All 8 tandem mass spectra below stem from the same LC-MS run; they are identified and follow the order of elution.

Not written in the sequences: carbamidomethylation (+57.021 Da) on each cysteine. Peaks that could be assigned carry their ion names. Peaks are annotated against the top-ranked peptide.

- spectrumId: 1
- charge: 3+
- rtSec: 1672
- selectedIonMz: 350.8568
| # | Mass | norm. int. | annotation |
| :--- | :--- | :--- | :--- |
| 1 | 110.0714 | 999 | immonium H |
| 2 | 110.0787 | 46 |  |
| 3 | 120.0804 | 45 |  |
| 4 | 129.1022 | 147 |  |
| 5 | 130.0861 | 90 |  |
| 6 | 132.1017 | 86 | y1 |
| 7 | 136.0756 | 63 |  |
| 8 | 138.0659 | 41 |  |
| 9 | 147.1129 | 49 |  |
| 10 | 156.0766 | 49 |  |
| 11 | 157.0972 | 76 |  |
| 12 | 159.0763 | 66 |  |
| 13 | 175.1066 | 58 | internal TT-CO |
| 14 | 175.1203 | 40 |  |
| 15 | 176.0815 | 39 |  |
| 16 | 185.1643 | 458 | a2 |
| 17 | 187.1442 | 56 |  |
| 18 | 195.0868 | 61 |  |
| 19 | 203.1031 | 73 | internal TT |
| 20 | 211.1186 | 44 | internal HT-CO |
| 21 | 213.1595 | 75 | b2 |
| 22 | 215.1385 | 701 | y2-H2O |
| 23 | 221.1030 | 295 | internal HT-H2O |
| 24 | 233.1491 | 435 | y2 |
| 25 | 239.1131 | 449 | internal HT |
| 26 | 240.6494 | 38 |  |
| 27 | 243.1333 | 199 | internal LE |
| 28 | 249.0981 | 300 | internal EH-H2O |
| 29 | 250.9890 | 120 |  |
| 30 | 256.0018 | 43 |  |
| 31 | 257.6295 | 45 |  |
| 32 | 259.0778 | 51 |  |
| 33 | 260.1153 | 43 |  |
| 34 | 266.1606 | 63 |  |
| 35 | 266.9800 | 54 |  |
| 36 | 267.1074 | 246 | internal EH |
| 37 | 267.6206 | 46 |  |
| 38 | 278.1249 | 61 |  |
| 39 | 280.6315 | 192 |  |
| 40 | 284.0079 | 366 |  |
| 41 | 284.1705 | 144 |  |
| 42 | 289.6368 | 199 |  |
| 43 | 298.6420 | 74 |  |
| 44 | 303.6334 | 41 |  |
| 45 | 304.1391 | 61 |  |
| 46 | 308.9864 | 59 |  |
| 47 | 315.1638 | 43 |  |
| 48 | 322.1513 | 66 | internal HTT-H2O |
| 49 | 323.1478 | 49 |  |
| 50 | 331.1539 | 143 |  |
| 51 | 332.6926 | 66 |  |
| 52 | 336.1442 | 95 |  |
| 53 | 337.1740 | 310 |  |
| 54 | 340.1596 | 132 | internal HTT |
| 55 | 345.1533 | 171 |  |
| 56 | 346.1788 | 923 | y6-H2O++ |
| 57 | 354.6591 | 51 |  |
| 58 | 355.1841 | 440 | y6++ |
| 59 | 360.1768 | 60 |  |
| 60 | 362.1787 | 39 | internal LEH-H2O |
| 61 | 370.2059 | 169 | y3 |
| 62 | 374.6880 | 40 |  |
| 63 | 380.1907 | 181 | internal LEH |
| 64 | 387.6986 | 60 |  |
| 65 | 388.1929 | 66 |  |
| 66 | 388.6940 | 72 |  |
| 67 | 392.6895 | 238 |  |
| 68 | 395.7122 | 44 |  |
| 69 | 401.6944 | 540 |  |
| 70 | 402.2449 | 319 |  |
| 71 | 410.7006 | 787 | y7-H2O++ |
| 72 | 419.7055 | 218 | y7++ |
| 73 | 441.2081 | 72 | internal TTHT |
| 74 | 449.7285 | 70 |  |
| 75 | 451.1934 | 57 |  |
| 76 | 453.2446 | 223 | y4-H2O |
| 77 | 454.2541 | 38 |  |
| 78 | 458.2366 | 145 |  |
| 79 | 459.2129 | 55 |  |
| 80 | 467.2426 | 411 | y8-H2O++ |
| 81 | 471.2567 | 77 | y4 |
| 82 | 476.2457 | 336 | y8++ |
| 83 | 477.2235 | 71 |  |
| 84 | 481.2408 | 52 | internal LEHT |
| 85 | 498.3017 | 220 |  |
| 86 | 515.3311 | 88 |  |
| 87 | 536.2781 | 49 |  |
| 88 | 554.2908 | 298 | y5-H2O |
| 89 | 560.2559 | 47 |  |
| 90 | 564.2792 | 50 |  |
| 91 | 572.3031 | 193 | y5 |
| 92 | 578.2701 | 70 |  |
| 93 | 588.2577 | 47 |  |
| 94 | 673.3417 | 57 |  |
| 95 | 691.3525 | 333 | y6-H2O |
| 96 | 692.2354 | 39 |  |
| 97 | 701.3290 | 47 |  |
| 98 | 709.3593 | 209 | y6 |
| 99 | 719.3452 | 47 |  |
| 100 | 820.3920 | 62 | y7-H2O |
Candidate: VLEHTTHTL - 99%
Error: -1.9 ppm | Matched intensity: 61% | Protein match: N(4)-(beta-N-acetylglucosaminyl)-L-asparaginase (AGA, P20933)

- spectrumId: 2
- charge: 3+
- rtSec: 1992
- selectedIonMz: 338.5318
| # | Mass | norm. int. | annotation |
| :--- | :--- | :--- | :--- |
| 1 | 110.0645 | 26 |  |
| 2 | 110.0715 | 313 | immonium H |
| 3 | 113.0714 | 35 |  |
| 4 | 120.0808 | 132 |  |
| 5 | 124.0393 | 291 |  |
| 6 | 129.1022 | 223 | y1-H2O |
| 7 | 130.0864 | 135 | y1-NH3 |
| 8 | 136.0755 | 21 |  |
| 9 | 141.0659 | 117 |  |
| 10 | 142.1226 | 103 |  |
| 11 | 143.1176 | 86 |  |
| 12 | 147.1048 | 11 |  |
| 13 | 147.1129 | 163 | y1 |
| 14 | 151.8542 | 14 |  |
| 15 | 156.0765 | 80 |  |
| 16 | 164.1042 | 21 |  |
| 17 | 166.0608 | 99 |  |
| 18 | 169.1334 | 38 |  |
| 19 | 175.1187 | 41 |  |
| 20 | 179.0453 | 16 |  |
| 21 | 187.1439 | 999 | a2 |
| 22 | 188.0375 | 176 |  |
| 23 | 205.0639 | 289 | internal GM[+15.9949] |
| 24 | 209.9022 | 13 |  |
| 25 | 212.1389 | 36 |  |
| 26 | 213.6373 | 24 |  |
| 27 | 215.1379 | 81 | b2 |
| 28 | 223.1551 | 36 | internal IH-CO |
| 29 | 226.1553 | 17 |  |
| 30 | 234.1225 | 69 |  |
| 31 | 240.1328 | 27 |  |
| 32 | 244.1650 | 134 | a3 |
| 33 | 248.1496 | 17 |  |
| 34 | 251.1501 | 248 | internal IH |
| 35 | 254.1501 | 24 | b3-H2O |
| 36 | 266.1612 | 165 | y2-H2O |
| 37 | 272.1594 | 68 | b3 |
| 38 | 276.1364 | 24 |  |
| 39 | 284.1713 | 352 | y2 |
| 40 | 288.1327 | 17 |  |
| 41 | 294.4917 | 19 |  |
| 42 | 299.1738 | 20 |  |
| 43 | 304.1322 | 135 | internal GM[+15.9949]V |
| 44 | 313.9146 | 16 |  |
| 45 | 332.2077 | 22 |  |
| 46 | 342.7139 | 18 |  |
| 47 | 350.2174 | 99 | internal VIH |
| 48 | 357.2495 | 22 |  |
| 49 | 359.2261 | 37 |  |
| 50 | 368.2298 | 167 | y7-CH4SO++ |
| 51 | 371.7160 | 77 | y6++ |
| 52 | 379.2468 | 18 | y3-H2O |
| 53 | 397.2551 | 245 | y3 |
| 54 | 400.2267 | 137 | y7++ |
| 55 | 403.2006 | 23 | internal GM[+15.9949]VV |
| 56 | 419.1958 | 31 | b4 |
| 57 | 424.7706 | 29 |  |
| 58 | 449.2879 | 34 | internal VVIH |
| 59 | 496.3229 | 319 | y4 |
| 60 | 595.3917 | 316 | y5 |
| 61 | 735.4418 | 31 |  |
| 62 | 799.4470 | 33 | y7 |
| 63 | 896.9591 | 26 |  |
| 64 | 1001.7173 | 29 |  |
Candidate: TIGM[+15.9949]VVIHK - 99%
Error: -0.4 ppm | Matched intensity: 73% | Protein match: N(4)-(beta-N-acetylglucosaminyl)-L-asparaginase (AGA, P20933)

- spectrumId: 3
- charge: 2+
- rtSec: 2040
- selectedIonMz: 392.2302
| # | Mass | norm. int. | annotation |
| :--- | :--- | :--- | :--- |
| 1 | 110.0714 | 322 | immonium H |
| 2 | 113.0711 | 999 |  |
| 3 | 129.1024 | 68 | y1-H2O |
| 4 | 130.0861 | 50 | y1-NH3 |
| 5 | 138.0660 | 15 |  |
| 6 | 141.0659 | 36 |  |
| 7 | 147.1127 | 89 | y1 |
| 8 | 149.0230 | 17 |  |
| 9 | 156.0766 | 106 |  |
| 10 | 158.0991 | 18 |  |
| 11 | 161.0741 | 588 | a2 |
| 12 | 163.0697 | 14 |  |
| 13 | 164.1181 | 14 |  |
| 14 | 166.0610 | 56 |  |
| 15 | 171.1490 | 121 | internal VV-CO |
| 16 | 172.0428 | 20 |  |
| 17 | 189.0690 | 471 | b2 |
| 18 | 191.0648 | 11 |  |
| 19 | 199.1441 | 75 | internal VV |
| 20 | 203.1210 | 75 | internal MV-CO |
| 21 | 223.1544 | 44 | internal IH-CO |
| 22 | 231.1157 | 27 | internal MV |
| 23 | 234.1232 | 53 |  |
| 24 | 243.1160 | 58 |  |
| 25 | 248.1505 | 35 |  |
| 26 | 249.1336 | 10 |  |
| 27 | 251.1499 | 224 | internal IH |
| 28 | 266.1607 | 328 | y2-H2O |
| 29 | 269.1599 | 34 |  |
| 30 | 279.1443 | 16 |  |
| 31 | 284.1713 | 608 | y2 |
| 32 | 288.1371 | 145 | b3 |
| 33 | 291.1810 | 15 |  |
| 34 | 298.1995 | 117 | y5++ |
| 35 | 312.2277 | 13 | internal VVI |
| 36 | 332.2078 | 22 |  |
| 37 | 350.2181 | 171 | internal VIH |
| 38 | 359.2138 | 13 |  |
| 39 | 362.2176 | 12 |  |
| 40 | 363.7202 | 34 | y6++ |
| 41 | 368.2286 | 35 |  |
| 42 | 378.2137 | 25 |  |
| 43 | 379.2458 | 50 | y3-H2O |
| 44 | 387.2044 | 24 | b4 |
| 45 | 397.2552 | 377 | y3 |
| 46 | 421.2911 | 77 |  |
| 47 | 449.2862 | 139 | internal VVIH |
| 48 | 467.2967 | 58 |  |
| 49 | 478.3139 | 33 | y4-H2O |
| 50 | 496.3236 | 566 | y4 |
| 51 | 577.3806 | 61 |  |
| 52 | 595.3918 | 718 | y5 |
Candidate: GMVVIHK - 99%
Error: -1.8 ppm | Matched intensity: 75% | Protein match: N(4)-(beta-N-acetylglucosaminyl)-L-asparaginase (AGA, P20933)

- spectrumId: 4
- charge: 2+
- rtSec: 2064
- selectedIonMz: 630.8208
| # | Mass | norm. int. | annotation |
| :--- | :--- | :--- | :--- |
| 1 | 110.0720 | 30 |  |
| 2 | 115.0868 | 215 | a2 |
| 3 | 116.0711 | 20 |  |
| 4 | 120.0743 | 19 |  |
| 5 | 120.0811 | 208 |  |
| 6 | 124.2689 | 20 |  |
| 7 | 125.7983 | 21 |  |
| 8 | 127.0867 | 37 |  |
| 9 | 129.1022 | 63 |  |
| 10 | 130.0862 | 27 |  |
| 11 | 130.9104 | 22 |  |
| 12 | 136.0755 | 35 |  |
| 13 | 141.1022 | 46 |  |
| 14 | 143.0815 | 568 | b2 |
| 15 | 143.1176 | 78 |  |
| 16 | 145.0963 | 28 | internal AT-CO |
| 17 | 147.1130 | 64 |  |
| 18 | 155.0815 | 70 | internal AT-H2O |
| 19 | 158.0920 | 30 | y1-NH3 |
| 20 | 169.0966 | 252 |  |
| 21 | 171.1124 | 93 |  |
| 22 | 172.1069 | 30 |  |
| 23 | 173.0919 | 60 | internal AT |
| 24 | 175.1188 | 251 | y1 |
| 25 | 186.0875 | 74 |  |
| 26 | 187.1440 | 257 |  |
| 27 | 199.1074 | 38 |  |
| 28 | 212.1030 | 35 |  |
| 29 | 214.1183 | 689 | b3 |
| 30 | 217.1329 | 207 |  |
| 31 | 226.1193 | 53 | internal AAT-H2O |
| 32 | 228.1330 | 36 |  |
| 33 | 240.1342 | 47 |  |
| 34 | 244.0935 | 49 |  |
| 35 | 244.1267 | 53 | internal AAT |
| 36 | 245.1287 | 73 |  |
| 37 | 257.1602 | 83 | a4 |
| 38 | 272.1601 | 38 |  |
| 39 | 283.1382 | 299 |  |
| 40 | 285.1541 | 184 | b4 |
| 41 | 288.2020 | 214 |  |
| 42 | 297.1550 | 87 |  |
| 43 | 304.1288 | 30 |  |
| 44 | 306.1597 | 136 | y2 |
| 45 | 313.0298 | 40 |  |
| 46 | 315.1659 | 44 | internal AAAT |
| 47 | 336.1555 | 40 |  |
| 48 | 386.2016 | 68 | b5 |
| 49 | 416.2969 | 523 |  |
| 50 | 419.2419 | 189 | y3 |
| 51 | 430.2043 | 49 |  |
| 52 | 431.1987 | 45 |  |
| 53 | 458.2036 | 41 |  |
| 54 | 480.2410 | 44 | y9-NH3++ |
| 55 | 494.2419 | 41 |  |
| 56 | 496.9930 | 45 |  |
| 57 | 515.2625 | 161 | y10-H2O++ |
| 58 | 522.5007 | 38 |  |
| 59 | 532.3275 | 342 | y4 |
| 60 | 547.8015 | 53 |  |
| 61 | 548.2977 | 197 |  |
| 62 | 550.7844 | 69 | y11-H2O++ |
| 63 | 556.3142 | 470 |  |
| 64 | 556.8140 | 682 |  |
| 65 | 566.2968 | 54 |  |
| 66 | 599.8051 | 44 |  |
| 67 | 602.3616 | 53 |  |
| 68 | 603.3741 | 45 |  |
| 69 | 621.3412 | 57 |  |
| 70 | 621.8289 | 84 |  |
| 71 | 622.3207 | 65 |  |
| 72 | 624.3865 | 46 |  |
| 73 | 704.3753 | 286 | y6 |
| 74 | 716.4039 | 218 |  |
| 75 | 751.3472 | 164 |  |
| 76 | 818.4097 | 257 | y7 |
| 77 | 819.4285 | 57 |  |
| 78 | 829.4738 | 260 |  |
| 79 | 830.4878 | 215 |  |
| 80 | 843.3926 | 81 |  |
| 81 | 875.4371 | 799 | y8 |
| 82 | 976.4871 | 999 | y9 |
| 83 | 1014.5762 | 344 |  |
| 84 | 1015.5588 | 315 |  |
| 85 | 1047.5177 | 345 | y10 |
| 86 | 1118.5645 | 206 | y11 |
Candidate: AAAATGNGDILMR - 99%
Error: -1.7 ppm | Matched intensity: 47% | Protein match: N(4)-(beta-N-acetylglucosaminyl)-L-asparaginase (AGA, P20933)

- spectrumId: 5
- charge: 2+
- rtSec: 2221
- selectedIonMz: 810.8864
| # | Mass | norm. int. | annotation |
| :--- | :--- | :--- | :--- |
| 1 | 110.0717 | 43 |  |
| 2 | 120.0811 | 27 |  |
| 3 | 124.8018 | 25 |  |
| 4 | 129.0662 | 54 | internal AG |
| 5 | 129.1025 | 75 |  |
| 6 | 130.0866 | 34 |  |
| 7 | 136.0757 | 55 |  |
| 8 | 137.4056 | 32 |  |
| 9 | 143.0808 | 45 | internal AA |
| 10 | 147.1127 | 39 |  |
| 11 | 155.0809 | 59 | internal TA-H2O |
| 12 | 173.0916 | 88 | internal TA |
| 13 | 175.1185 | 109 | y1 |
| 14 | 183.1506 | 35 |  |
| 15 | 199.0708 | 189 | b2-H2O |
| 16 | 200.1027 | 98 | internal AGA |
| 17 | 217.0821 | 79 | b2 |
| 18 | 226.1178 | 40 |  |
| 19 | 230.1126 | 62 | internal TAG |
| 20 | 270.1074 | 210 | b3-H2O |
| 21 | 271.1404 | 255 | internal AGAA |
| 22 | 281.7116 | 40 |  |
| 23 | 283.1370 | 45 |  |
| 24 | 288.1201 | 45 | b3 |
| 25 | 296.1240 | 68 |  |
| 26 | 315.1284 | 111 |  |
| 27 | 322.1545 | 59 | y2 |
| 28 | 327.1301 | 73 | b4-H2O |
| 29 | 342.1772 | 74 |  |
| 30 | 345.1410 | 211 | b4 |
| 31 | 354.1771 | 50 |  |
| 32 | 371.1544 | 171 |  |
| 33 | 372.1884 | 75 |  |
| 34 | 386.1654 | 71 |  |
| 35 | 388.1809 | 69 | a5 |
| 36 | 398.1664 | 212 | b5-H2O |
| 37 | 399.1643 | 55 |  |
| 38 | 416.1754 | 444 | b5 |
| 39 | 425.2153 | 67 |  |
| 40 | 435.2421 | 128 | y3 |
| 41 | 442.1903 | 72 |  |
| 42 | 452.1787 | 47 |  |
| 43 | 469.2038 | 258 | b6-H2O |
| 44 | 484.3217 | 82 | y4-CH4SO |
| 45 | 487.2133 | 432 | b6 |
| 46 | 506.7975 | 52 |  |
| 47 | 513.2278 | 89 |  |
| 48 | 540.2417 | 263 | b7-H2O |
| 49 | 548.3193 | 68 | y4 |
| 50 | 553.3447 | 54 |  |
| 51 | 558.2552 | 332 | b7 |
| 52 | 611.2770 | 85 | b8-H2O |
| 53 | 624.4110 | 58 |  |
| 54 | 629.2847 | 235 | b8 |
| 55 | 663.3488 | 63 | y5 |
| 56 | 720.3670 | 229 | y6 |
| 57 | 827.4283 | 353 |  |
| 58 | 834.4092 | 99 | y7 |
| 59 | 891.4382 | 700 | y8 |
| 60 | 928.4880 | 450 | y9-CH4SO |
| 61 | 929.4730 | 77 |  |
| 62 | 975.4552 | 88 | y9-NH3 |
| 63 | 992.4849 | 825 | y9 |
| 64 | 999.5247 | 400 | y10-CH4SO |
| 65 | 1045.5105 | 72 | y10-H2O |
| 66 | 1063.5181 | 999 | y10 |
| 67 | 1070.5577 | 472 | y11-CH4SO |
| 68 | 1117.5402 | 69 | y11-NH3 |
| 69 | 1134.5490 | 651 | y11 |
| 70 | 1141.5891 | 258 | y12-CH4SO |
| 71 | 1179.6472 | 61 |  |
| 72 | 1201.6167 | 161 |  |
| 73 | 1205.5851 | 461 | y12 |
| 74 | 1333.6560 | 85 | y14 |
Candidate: DTAGAAAATGNGDILM[+15.9949]R - 99%
Error: +0.6 ppm | Matched intensity: 82% | Protein match: N(4)-(beta-N-acetylglucosaminyl)-L-asparaginase (AGA, P20933)

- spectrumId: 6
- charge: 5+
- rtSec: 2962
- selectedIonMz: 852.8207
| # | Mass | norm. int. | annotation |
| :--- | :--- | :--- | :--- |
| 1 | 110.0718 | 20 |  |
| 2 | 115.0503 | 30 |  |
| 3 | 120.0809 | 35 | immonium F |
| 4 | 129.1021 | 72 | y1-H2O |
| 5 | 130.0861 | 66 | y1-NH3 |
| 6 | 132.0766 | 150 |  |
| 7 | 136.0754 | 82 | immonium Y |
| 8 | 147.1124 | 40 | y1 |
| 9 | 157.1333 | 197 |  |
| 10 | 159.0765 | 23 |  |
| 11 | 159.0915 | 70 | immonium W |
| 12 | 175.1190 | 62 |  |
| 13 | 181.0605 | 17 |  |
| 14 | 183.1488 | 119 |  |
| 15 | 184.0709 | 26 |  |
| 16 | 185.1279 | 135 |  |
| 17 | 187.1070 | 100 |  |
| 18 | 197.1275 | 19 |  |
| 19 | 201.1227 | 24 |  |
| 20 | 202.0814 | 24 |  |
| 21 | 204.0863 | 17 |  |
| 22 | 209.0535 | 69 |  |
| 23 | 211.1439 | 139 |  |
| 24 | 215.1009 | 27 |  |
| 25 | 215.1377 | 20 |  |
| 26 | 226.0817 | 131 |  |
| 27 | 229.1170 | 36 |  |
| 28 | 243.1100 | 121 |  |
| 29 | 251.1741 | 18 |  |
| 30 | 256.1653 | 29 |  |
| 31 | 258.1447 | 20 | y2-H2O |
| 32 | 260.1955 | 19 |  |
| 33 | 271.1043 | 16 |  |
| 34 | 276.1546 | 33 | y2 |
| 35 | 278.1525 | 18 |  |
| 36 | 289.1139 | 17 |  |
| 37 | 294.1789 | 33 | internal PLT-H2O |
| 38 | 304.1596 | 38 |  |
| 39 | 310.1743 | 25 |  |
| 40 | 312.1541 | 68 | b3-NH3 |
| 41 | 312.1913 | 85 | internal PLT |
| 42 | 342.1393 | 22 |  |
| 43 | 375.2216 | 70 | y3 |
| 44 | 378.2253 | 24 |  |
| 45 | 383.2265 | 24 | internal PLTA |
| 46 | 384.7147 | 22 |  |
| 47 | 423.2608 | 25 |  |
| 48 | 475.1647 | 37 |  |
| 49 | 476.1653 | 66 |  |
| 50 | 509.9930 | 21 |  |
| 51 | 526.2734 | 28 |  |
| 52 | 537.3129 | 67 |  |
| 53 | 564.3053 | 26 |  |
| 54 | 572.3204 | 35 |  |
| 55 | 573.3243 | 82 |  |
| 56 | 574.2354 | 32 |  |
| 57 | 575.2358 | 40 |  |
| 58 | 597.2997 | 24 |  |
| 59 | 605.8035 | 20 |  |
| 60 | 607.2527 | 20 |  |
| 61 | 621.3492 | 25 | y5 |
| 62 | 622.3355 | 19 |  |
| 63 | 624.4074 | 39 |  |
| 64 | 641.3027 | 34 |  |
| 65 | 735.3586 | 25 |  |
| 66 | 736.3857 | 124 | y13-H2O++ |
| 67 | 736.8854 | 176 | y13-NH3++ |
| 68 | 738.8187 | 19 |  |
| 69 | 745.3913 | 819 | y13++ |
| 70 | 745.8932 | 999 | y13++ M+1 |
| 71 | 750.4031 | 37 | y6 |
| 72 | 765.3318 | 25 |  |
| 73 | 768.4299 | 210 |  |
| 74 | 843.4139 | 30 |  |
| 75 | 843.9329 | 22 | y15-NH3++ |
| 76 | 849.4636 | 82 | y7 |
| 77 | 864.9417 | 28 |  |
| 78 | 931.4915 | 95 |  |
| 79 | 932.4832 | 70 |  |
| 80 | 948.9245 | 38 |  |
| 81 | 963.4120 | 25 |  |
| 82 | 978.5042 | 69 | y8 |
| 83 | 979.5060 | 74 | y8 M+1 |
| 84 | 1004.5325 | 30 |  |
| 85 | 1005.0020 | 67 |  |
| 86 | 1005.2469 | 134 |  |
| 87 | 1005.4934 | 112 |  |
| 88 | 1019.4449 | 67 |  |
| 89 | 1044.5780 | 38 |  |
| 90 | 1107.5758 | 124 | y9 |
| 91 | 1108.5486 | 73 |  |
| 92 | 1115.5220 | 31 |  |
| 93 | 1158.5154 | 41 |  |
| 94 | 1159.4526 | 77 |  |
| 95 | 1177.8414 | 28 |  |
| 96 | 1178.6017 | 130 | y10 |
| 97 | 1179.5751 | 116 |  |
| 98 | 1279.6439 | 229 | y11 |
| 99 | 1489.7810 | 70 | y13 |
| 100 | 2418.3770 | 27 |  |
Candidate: NTLCSGRWDQQYVIQLTSMFKDVPLTAEEVEFVVEK - 90%
Error: -5.8 ppm | Matched intensity: 49% | Protein match: Fanconi anemia group I protein (FANCI, Q9NVI1)

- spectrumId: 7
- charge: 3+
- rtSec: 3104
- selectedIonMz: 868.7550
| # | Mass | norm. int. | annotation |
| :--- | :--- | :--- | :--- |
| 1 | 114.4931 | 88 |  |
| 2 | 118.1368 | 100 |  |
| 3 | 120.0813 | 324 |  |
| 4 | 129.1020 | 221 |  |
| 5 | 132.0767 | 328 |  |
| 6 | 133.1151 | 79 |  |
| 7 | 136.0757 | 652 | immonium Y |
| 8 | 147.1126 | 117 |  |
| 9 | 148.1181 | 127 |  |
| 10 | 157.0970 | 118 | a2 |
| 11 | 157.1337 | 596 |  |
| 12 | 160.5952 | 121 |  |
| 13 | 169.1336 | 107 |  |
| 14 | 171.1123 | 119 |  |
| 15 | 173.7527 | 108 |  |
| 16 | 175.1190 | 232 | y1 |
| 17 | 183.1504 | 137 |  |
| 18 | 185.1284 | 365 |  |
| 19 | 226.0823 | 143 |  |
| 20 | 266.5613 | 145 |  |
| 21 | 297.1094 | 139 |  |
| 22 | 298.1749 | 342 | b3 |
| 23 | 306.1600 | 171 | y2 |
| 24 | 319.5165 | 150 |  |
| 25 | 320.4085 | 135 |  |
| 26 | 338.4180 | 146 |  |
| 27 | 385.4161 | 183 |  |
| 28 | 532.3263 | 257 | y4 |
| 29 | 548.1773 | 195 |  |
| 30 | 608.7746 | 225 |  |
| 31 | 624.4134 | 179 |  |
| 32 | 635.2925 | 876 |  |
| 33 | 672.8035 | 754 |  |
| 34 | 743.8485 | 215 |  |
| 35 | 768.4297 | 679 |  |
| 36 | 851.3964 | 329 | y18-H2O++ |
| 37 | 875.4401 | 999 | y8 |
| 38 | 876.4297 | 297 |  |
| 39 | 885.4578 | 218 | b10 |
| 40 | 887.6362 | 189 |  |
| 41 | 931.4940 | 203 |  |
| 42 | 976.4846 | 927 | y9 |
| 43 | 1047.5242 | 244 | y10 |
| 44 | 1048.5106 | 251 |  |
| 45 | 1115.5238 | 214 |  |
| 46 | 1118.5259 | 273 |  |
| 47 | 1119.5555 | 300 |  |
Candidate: SPIPGAGAYADDTAGAAAATGNGDILMR - 90%
Error: +5.6 ppm | Matched intensity: 34% | Protein match: N(4)-(beta-N-acetylglucosaminyl)-L-asparaginase (AGA, P20933)

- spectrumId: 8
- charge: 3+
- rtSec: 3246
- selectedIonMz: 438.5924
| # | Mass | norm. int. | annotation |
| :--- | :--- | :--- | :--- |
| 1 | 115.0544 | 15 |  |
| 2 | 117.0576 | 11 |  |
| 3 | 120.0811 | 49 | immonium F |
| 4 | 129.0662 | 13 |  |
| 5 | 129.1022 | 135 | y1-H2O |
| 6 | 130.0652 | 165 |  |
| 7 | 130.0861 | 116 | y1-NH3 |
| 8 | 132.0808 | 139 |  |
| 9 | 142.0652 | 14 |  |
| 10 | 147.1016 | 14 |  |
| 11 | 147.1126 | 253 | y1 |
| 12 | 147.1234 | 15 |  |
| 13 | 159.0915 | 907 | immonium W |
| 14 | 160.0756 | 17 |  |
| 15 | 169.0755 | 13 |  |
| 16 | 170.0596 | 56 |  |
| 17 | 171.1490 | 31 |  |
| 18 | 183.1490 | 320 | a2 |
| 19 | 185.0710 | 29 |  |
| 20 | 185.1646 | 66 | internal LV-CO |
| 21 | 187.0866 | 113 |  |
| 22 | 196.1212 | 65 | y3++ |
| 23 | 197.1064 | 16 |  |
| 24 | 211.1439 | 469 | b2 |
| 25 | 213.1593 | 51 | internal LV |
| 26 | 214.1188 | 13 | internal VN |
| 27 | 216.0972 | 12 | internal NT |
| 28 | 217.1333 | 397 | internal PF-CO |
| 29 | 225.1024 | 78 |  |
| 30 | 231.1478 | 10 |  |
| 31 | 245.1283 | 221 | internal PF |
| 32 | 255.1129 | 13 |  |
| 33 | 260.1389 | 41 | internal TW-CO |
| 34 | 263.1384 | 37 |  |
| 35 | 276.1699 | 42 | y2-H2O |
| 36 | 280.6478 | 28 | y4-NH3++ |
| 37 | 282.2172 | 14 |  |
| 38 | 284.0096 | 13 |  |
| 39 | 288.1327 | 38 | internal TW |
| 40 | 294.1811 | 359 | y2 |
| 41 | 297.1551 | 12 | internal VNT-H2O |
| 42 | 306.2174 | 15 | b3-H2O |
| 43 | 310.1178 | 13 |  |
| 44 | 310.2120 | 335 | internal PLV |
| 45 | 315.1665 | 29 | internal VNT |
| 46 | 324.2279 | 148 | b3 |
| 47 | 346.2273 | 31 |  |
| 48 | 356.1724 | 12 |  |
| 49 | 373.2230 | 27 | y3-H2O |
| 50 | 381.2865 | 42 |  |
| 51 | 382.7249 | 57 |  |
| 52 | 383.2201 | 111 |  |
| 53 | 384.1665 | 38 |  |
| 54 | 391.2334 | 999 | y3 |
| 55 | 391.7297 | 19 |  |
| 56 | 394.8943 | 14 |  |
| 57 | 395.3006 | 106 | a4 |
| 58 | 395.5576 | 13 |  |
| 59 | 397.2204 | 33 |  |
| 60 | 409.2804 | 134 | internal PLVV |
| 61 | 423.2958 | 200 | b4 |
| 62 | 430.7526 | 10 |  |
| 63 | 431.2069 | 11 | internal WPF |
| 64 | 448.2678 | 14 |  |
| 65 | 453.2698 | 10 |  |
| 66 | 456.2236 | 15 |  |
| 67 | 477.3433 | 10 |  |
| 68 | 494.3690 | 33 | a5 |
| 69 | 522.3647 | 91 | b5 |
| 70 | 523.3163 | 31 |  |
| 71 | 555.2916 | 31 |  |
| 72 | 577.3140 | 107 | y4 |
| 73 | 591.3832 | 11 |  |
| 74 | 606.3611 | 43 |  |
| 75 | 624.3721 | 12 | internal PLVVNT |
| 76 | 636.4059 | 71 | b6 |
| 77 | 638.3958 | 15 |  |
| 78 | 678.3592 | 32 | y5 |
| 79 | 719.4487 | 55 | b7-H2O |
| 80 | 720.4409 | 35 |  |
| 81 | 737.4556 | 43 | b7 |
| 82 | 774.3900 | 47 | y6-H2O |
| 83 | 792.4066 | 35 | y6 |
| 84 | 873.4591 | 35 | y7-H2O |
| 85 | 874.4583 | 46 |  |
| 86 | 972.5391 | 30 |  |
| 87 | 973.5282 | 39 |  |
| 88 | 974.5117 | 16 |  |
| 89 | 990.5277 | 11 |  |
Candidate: LPLVVNTWPFK - 99%
Error: +0.8 ppm | Matched intensity: 80% | Protein match: N(4)-(beta-N-acetylglucosaminyl)-L-asparaginase (AGA, P20933)

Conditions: Taxonomy: Homo sapiens. Acquired with HCD fragmentation.